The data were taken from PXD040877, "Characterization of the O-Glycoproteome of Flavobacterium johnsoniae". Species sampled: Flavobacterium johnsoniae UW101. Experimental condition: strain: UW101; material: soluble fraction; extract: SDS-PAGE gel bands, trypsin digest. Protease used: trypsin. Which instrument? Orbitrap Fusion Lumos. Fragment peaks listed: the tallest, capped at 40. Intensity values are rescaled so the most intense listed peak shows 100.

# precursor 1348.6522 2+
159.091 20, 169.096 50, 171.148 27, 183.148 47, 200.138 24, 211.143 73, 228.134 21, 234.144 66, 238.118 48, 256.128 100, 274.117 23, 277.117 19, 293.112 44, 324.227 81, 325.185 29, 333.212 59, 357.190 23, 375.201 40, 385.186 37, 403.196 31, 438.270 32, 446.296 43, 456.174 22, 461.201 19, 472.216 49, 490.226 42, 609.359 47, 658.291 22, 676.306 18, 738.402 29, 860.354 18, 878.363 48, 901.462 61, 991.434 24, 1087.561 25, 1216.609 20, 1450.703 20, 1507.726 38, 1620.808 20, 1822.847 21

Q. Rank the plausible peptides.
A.
1) VVPASFSWSDLGSFESVYEYLVSK [almost certain, 99%]

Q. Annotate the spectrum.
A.
y2	234.144
y3	333.212
y4	446.296
y5	609.359
y6	738.402
y7	901.462
y9	1087.561
y10	1216.609
y12	1450.703
y13	1507.726
y14	1620.808
a2	171.148
internal-PAS-H2O	238.118
internal-PAS	256.128
internal-PASF	403.196
internal-YEY	456.174
internal-PASFS	490.226
internal-PASFSW	676.306
W immonium	159.091

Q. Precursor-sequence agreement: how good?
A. theoretical_mz=1348.6602; error=-5.9 ppm.

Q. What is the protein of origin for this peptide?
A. Mannose-1-phosphate guanylyltransferase (GDP) (Fjoh_0355, A5FN33), residues 250 to 273.